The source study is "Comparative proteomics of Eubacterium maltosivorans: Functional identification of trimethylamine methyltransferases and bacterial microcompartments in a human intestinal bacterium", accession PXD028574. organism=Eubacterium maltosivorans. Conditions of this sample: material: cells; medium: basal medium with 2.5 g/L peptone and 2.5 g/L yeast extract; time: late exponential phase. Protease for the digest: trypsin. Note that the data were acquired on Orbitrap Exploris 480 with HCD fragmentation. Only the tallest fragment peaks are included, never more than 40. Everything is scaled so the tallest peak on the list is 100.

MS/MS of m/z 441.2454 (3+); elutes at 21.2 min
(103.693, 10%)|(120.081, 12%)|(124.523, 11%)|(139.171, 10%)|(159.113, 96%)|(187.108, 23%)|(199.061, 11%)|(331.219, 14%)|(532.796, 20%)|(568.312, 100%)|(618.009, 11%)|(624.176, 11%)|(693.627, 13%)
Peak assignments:
331.219,y2
532.796,y9++
568.312,y10++
187.108,b2
159.113,a2
120.081,imm(F)
First choice: SVATFSLAVDRR
Conf.: 90%
Modifications: none | Monoisotopic mass: 1320.7150 Da | Share of listed intensity explained: 78% | Cleavages seen: 3 of 11 | Residues the ladder does not order: S1-V2, T4-D10